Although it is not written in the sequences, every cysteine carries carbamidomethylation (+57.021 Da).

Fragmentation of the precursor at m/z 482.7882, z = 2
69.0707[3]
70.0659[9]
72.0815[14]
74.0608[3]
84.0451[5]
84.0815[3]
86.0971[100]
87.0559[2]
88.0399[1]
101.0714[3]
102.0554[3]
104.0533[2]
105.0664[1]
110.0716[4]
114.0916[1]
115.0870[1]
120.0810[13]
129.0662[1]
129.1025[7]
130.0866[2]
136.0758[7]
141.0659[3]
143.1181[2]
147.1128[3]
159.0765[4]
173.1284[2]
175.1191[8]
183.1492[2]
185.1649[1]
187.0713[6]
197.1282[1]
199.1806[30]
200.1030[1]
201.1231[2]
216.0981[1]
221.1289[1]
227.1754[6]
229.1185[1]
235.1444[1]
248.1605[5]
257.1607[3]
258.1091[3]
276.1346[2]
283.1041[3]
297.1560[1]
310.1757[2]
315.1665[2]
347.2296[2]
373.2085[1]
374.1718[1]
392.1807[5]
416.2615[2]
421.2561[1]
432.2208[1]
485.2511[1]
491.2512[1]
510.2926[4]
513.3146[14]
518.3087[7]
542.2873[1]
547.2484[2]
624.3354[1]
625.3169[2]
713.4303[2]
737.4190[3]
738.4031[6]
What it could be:
  IILDYVTK (99%)
Molecular formula: C46H77N9O13 | Precursor error: -2.3 ppm | Backbone bonds with an ion: 6 of 7 | Observed mass: 963.562 Da
Peak labels: V immonium at 72.0815; T immonium at 74.0608; K-NH3 immonium at 84.0815; L/I immonium at 86.0971; D immonium at 88.0399; y1-H2O at 129.1025; y1-NH3 at 130.0866; Y immonium at 136.0758; y1 at 147.1128; int(VT-CO) at 173.1284; a2 at 199.1806; int(VT) at 201.1231; b2 at 227.1754; int(LD) at 229.1185; y2 at 248.1605; y3 at 347.2296; int(LDY) at 392.1807; int(LDYV) at 491.2512; y4 at 510.2926; y5 at 625.3169; y6 at 738.4031

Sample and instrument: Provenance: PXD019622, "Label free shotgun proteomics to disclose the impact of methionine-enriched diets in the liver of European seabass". Organism(s): Dicentrarchus labrax. Sample details: material: liver; time: 85 days of feeding. The peptides come from proteins digested with trypsin. Note that the instrument was Q Exactive.